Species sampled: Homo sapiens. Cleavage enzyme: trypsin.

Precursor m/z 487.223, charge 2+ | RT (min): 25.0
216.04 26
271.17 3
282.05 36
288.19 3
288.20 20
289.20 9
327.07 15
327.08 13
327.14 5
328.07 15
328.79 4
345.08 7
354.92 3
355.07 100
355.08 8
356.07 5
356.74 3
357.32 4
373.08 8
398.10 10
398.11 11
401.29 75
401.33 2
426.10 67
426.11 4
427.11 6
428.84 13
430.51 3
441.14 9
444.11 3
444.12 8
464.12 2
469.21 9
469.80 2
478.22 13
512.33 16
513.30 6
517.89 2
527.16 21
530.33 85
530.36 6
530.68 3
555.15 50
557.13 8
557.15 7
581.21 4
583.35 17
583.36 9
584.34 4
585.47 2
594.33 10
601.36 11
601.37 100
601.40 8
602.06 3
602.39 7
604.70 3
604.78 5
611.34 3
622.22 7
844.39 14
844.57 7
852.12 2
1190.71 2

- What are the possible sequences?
  #1 EY[Phospho]AEIIR (99%)

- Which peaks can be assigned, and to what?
  * 288.20 = y2
* 401.29 = y3
* 530.33 = y4
* 601.37 = y5
* 844.39 = y6
* 373.08 = b2
* 444.12 = b3
* 513.30 = y4-NH3
* 583.36 = y5-H2O
* 584.34 = y5-NH3
* 355.07 = b2-H2O
* 426.10 = b3-H2O
* 555.15 = b4-H2O
* 345.08 = a2
* 216.04 = imm Y(ph)

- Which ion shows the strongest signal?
  m/z 601.37 is labelled y5, which refers to the last 5 residues (AEIIR), charge 1+.

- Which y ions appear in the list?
  y2, y3, y4, y5 and y6.

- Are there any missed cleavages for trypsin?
  None were missed.